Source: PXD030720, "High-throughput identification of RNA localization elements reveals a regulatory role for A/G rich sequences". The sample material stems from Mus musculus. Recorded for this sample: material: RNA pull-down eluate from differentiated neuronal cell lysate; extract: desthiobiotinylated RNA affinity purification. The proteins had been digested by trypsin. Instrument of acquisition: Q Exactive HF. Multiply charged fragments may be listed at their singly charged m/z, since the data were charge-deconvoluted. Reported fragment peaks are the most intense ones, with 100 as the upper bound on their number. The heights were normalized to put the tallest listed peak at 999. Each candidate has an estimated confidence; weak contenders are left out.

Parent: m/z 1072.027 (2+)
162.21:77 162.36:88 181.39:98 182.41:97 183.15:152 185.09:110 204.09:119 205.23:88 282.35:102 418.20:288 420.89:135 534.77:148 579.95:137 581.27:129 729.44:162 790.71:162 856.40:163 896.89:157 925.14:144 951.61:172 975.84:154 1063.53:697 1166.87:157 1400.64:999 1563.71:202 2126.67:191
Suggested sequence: QLAGPLYSENTLQFYNER
Chance of being right: 0.90
Runners-up: nothing close
Molecular formula: C96H143N25O31; Matched intensity: 48%; Source protein: Mediator of RNA polymerase II transcription subunit 24 (Med24, Q99K74); Residues: 643-660; Species: Mus musculus; Neutral mass: 2142.039 Da; Order taken from the database: Q1-L6, S8-L12, Q13-F14, N16-R18
Assigned peaks:
* 1400.64 = y11
* 1063.53 = parent-NH3++
* 418.20 = y3
* 1563.71 = y12
* 856.40 = y6
* 581.27 = y4